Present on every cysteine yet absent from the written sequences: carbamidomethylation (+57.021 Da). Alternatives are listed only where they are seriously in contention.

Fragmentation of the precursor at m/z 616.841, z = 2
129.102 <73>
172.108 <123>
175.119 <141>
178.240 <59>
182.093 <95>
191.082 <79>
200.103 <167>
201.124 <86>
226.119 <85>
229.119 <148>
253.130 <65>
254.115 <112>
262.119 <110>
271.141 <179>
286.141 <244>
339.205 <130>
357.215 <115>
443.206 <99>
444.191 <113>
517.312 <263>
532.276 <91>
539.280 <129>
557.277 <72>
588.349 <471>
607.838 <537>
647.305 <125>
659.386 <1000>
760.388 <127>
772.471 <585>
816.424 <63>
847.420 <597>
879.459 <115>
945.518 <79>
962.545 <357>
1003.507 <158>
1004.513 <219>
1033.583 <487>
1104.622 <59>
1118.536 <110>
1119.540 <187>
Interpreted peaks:
- y1 +R, 175.119
- y5, 517.312
- y6 +A, 588.349
- y7 +A, 659.386
- y8 +L, 772.471
- y9 +W(kyn), 962.545
- y10 +A, 1033.583
- y11 +A, 1104.622
- b2 +QA, 200.103
- b3 +A, 271.141
- y9-NH3, 945.518
- b2-H2O, 182.093
- b3-H2O, 253.130
- b3-NH3, 254.115
- b4-H2O, 443.206
- b4-NH3, 444.191
- b5-NH3, 557.277
- a2, 172.108
- p-H2O++, 607.838
- int. AW(kyn), 262.119
Ranked matches: {"QAAW(kyn)LAAGSVVR": 0.90}
Mods: oxidation to kynurenine on W4 | Chemical formula: C54H89N17O16 | Theoretical neutral mass: 1231.6673 Da | Share of listed intensity explained: 63% | Cleavages seen: 8 of 11 | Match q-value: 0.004

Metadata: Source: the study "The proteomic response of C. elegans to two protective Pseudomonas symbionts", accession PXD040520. The sample comes from Caenorhabditis elegans. The study asks how two protective Pseudomonas isolates from the natural C. elegans microbiota change the host proteome. Wild-type worms were raised on peptone-free medium plates with lawns of P. lurida MYb11, P. fluorescens MYb115 or the control E. coli OP50, and were harvested as young adults, with four biological replicates per diet. Recorded for this sample: material: whole body; genotype: wild type; treatment: Pseudomonas lurida MYb11; time: 12 h post L4 (young adult); medium: peptone-free medium plates. Enzyme: trypsin. Mass spectrometer Orbitrap Fusion Lumos, fragmentation HCD.